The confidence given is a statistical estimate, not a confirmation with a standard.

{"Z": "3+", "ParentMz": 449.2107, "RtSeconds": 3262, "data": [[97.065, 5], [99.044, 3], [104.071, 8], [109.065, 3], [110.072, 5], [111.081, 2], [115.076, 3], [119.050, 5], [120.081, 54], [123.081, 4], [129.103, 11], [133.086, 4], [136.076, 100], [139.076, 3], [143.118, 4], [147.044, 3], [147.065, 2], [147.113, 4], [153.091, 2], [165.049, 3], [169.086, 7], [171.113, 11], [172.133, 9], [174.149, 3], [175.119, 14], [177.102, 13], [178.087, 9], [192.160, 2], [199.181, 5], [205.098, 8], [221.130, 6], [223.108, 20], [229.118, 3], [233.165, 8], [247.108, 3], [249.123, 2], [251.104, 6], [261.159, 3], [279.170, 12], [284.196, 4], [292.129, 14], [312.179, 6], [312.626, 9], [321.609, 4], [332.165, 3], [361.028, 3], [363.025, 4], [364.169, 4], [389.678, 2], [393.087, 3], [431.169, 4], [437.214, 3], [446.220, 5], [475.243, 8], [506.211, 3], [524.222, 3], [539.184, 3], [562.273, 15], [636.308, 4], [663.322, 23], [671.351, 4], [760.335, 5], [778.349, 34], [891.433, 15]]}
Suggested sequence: YSGFLN(+0.98)TSYHR
P(correct): 0.99
Modifications: deamidation on N6
Chemical formula: C61H84N16O19
Calculated mass: 1344.6099 Da
Mass error: +0.3 ppm
Intensity explained: 66%
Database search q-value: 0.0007
Source protein: Lysosomal acid phosphatase (Acp2, G3GYK2)
Protein positions: 87-97
Organism: Cricetulus griseus
Residues whose order the peaks leave open: Y1-S2, G3-F4
Fragment assignments: 175.119 (y1), 312.179 (y2), 475.243 (y3), 562.273 (y4), 663.322 (y5), 332.165 (y5²⁺), 778.349 (y6), 389.678 (y6²⁺), 891.433 (y7), 446.220 (y7²⁺), 251.104 (b2), 760.335 (y6-H2O), 437.214 (y7-H2O²⁺), 223.108 (a2), 177.102 (internal GF-CO), 205.098 (internal GF), 229.118 (internal LN(+0.98)), 233.165 (internal FL-CO), 261.159 (internal FL), 292.129 (internal SGF), 110.072 (H immonium), 120.081 (F immonium), 136.076 (Y immonium)

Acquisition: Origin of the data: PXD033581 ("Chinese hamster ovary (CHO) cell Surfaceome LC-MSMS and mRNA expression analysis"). The sample is from Cricetulus griseus. Experimental condition: strain: CHO cells; material: cells; extract: cell surface capture N-glycopeptides (biotin hydrazide, streptavidin, PNGaseF release). Digestion: trypsin. The peptides were measured on Q Exactive HF-X.